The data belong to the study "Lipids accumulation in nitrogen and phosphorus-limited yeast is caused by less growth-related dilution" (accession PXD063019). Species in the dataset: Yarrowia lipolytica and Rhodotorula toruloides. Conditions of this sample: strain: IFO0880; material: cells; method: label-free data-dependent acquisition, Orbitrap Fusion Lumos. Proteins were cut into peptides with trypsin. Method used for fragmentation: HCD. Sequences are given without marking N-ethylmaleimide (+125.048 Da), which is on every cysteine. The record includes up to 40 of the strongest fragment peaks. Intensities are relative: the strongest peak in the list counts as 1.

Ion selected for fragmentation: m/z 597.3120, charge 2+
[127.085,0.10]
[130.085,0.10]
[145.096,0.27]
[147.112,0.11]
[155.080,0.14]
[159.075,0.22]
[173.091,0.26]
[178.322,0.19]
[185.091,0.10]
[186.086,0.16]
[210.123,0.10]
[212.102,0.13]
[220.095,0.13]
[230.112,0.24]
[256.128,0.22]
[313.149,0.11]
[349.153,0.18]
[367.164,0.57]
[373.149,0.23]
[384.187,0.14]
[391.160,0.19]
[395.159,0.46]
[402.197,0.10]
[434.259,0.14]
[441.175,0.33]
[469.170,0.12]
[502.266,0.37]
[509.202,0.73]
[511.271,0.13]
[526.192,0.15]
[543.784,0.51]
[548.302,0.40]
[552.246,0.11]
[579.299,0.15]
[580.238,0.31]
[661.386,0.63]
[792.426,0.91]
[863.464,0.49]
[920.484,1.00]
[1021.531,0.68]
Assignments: 147.112 [y(1)] | 434.259 [y(4)] | 548.302 [y(5)] | 661.386 [y(6)] | 792.426 [y(7)] | 863.464 [y(8)] | 920.484 [y(9)] | 1021.531 [y(10)] | 511.271 [y(10)(2+)] | 173.091 [b(2)] | 402.197 [b(5)] | 130.085 [y(1)-NH3] | 502.266 [y(10)-H2O(2+)] | 155.080 [b(2)-H2O] | 256.128 [b(3)-H2O] | 313.149 [b(4)-H2O] | 384.187 [b(5)-H2O] | 145.096 [a(2)] | 159.075 [int. TG] | 212.102 [int. TGA-H2O] | 230.112 [int. TGA]
Best candidate: ATTGAMLNSSLK [almost certain, 99%]
Mods: none; Molecular formula: C49H88N14O18S; Calculated mass: 1192.6122 Da; Neutral mass: 1192.609 Da